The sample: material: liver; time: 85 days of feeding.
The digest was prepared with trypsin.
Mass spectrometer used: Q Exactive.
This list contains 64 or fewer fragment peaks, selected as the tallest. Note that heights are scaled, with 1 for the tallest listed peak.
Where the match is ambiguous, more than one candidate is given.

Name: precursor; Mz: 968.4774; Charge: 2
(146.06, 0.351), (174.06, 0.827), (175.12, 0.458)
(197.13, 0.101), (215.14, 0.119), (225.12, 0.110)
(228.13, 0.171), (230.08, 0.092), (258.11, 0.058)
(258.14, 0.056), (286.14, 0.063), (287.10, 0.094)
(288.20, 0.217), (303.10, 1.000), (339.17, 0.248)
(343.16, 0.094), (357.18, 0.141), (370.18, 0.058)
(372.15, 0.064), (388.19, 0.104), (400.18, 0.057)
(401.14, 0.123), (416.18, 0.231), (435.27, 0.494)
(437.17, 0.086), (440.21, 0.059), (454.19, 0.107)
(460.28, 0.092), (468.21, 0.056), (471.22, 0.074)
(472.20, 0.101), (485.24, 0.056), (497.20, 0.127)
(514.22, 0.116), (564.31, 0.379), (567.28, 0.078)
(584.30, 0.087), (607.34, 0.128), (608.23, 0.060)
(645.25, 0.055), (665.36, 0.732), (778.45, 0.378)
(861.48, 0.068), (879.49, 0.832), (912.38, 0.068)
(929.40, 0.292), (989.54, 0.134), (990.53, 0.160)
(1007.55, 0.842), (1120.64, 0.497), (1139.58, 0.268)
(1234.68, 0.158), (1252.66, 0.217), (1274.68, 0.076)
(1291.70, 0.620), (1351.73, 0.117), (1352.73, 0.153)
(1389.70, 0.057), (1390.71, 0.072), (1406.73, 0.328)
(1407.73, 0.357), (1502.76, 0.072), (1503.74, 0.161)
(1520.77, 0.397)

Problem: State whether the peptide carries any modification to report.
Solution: Yes. To be listed: acetylation on the N-terminus.

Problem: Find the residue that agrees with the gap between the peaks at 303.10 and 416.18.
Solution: Between the peaks lies a gap of 113.08, matching leucine or isoleucine (L/I), for which the residue mass is 113.08.

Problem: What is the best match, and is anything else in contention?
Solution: (ac)-MELNDGNLQTLTEFLR
Assignment confidence: high
Other possibilities: none close

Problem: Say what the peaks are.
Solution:
a1 146.06
b1 174.06
y1 175.12
int(TL-H2O) 197.13
int(TL) 215.14
int(ND) 230.08
int(NDG) 287.10
y2 288.20
b2 303.10
int(ELN-H2O) 339.17
int(LND) 343.16
int(ELN) 357.18
a3 388.19
int(LNDG) 400.18
int(NDGN) 401.14
b3 416.18
y3 435.27
int(ELND) 472.20
y4 564.31
b5 645.25
y5 665.36
y6 778.45
y7-H2O 861.48
y7 879.49
b8-NH3 912.38
b8 929.40
y8-H2O 989.54
y8-NH3 990.53
y8 1007.55
y9 1120.64
y10 1234.68
y11-NH3 1274.68
y11 1291.70
y12-NH3 1389.70
y12-NH3 isotope 1390.71
y12 1406.73
y12 isotope 1407.73
y13-H2O 1502.76
y13-NH3 1503.74
y13 1520.77
Probably co-isolated: LNAGEVVIGDGGFVFALEK/2 at m/z 968.02, with b2 228.13, y4 460.28, b5 485.24, b6 584.30, y5 607.34, y11 1139.58, y12 1252.66, y13 1351.73